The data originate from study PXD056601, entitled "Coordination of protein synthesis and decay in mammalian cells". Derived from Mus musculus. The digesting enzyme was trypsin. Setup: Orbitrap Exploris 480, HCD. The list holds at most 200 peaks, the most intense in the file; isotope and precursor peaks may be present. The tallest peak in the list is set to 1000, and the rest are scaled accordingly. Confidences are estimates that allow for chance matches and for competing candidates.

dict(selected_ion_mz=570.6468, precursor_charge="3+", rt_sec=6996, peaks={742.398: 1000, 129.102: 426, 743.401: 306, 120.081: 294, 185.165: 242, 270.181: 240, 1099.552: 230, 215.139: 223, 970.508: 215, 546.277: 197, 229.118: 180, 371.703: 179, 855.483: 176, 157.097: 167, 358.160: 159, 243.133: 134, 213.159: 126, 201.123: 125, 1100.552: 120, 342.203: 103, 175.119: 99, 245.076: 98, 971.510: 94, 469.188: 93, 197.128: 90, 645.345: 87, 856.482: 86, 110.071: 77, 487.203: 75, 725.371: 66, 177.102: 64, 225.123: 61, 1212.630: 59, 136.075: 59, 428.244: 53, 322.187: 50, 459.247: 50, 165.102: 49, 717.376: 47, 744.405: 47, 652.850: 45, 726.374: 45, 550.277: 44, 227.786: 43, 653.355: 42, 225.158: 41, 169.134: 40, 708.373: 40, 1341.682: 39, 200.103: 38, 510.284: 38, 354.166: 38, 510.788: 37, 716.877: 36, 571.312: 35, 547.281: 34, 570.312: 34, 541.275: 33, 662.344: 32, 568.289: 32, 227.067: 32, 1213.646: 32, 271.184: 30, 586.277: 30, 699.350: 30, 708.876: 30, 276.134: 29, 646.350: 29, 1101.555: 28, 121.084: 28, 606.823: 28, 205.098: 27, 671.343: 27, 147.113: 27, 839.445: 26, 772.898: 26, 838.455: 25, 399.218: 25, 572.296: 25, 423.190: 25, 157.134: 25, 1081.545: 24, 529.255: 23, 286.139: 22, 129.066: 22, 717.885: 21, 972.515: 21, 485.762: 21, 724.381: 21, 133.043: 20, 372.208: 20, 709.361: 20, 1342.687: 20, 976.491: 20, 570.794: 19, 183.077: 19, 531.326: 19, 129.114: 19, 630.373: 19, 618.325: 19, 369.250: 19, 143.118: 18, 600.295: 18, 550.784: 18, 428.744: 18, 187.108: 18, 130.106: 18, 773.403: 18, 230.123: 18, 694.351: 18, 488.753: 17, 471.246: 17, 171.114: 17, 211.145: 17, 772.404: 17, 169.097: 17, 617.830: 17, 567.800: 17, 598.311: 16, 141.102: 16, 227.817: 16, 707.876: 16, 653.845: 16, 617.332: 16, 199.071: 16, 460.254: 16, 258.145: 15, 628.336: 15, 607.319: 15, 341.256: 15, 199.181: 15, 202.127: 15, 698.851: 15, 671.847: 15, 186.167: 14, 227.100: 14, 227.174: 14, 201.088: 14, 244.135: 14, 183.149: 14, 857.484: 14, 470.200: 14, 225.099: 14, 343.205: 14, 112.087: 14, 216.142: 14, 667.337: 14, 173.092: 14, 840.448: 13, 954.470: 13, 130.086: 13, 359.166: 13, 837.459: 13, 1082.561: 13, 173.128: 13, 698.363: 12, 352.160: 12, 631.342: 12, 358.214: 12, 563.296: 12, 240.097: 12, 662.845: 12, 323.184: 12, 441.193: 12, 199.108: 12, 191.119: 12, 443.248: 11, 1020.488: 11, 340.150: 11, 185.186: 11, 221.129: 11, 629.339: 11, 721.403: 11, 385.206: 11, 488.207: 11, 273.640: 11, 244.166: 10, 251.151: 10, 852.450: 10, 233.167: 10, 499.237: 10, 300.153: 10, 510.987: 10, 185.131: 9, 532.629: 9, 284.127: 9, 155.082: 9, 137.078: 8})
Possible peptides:
  GVLVEIEDLPVSHFR - high
Calculated monoisotopic mass: 1708.9148 Da
Protein: IQ motif containing GTPase activating protein 3 (Iqgap3, F8VQ29)
Location: 1547-1561
Taxon: Mus musculus
Observed mass: 1708.919 Da
Identified fragments: 110.071 imm(H); 112.087 imm(R-NH3); 120.081 imm(F); 121.084 imm(F) iso1; 129.102 a2; 129.114 imm(R); 130.106 a2 iso1; 157.097 b2; 169.097 internal VS-H2O; 169.134 internal PV-CO; 175.119 y1; 183.149 internal LP-CO; 185.165 internal VL-CO; 186.167 internal VL-CO iso1; 187.108 internal VS; 197.128 internal PV; 201.123 internal VE-CO; 202.127 internal VE-CO iso1; 211.145 internal LP; 213.159 internal VL; 215.139 internal EI-CO; 216.142 internal EI-CO iso1; 225.099 internal SH; 225.123 internal EI-H2O; 227.067 internal ED-H2O; 229.118 internal VE; 230.123 internal VE iso1; 243.133 internal EI; 244.135 internal EI iso1; 245.076 internal ED; 270.181 b3; 271.184 b3 iso1; 273.640 y4^2; 322.187 y2; 340.150 internal IED-H2O; 341.256 a4; 342.203 internal LVE; 343.205 internal LVE iso1; 358.160 internal IED; 359.166 internal IED iso1; 369.250 b4; 371.703 y6^2; 372.208 y6^2 iso1; 428.244 y7^2; 428.744 y7^2 iso1; 459.247 y3; 460.254 y3 iso1; 471.246 internal VEIE; 485.762 y8^2; 487.203 internal EIED; 488.207 internal EIED iso1; 529.255 y4-NH3; 541.275 y9-H2O^2; 546.277 y4; 547.281 y4 iso1; 550.277 y9^2; 568.289 internal PVSHF; 598.311 y10-NH3^2; 606.823 y10^2; 607.319 y10^2 iso1; 645.345 y5; 646.350 y5 iso1; 662.344 y11-H2O^2; 662.845 y11-H2O^2 iso1; 671.343 y11^2; 671.847 y11^2 iso1; 724.381 y6-H2O; 725.371 y6-NH3; 726.374 y6-NH3 iso1; 742.398 y6; 743.401 y6 iso1; 744.405 y6 iso2; 838.455 y7-NH3; 855.483 y7; 856.482 y7 iso1; 857.484 y7 iso2; 970.508 y8; 971.510 y8 iso1; 972.515 y8 iso2; 1081.545 y9-H2O; 1099.552 y9; 1100.552 y9 iso1; 1101.555 y9 iso2; 1212.630 y10; 1341.682 y11; 1342.687 y11 iso1